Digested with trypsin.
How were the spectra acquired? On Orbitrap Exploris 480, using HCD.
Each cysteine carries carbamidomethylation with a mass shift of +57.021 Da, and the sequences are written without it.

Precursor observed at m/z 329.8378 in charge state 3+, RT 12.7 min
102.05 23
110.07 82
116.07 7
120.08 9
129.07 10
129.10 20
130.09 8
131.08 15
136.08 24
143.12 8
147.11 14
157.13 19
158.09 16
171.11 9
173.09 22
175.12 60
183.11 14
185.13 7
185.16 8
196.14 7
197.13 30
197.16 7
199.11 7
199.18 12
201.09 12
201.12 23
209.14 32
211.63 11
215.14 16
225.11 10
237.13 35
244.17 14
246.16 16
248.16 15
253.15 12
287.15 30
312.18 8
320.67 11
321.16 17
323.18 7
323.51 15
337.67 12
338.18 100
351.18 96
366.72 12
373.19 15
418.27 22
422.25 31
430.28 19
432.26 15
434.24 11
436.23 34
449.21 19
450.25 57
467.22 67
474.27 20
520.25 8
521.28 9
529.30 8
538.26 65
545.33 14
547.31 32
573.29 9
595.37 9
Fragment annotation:
175.12: y1 +R
338.18: y2 +Y
467.22: y3 +E
538.26: y4 +A
237.13: b2 +HV
351.18: b4 +GG
450.25: b5 +V
521.28: b6 +A
158.09: y1-NH3
321.16: y2-NH3
449.21: y3-H2O
225.11: y3-H2O++
520.25: y4-H2O
209.14: a2
323.18: a4
422.25: a5
143.12: int. VA-CO
171.11: int. VA
173.09: int. AE-CO
201.09: int. AE
102.05: immonium E
110.07: immonium H
136.08: immonium Y
Ranking:
* HVGGVAEYR (confidence 99%)
Modified residues: none; Elemental formula: C43H66N14O13; Error: -1.8 ppm; Explained intensity: 58%; Cleavages seen: 6 of 8; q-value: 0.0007; Residues the ladder does not order: H1-V2